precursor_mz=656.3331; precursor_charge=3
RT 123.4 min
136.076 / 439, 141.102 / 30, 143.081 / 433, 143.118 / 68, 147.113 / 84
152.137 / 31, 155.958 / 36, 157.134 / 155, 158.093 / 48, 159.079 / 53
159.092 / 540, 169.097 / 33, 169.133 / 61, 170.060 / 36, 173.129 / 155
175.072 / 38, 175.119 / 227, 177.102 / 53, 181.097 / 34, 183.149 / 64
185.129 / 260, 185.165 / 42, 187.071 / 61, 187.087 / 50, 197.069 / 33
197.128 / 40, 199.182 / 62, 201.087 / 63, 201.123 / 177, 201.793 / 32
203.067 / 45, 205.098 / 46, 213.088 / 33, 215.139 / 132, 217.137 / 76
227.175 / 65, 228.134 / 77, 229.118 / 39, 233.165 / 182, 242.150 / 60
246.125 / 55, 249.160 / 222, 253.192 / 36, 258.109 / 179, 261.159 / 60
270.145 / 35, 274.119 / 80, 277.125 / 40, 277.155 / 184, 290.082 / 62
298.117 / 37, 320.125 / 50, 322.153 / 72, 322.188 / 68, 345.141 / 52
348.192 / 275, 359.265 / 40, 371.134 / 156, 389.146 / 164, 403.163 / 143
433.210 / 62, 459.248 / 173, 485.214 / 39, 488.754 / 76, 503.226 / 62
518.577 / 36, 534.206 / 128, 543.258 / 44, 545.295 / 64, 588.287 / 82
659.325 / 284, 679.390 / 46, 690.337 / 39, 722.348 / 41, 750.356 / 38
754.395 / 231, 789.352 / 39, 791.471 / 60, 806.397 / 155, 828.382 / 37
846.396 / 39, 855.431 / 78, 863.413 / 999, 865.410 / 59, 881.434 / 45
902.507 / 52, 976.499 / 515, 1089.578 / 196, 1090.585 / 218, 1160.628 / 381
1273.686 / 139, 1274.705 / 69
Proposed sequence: AADSWYLALLGFAEHFR
Assignment confidence: 99%
Mods: none
Formula: C94H131N23O24
Monoisotopic mass: 1965.9737 Da
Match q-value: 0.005
From protein: MAU2 chromatid cohesion factor homolog (MAU2, Q9Y6X3)
Position in protein: 21-37
Neutral mass: 1965.977 Da
Cleavage: one end was not made by the enzyme
Stretches of unproven order: W5-Y6
Interpreted peaks: 136.076 -> imm(Y), 143.081 -> b_2, 157.134 -> int. LA-CO, 158.093 -> y_1-NH3, 159.092 -> imm(W), 175.072 -> int. DS-CO, 175.119 -> y_1, 177.102 -> int. GF-CO, 185.129 -> int. LA, 187.071 -> int. AD, 199.182 -> int. LL-CO, 201.087 -> int. AE, 203.067 -> int. DS, 205.098 -> int. GF, 227.175 -> int. LL, 246.125 -> int. SW-CO, 249.160 -> int. YL-CO, 258.109 -> b_3, 274.119 -> int. SW, 277.155 -> int. YL, 322.188 -> y_2, 345.141 -> b_4, 348.192 -> int. YLA, 371.134 -> int. DSW-H2O, 389.146 -> int. DSW, 459.248 -> y_3, 485.214 -> int. FAEH, 488.754 -> y_8++, 545.295 -> y_9++, 588.287 -> y_4, 659.325 -> y_5, 789.352 -> b_7-H2O, 806.397 -> y_6, 846.396 -> y_7-NH3, 855.431 -> y_14++, 863.413 -> y_7, 976.499 -> y_8, 1089.578 -> y_9, 1090.585 -> y_9 M+1, 1160.628 -> y_10, 1273.686 -> y_11

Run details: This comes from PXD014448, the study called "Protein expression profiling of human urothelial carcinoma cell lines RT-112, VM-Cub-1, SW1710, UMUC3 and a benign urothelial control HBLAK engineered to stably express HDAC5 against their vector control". Taxon: Homo sapiens. Sample details: strain: VM-CUB-1; material: cultured cells; genotype: empty vector control; health: urothelial carcinoma; medium: DMEM GlutaMAX with 10% fetal calf serum. Cleavage enzyme: trypsin. Recorded with HCD fragmentation (instrument: Q Exactive).